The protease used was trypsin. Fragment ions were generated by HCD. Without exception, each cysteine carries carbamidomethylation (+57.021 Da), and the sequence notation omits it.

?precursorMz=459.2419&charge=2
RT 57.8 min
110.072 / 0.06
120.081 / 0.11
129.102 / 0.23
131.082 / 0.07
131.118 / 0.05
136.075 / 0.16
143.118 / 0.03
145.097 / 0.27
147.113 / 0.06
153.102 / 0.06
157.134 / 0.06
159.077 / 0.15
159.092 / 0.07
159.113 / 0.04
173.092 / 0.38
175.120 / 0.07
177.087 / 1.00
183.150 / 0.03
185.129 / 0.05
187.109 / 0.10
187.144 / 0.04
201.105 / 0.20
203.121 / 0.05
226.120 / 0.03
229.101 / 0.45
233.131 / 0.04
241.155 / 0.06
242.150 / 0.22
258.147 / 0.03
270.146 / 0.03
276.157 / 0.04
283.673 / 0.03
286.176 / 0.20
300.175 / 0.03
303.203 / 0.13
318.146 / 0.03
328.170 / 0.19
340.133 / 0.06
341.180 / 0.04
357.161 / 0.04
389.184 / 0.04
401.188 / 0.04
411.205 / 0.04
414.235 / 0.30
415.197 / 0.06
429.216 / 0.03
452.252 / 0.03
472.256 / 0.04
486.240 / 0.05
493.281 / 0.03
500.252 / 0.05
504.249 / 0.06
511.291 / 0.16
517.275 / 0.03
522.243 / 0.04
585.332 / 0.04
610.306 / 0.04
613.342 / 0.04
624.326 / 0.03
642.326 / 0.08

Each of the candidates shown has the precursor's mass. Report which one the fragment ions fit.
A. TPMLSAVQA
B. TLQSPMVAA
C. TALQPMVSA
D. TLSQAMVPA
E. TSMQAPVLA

C

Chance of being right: 99%
Identified fragments:
a2: 145.097
internal-AL-CO: 157.134
y2-H2O: 159.077
internal-VS-CO: 159.113
b2: 173.092
y2: 177.087
internal-AL: 185.129
internal-VS: 187.109
internal-PM-CO: 201.105
internal-QP: 226.120
internal-PM: 229.101
internal-LQ: 242.150
y3-H2O: 258.147
y3: 276.157
b3: 286.176
internal-MVS: 318.146
internal-PMV: 328.170
internal-QPM: 357.161
y4-H2O: 389.184
b4: 414.235
y5-H2O: 486.240
b5-H2O: 493.281
y5: 504.249
b5: 511.291
b6: 642.326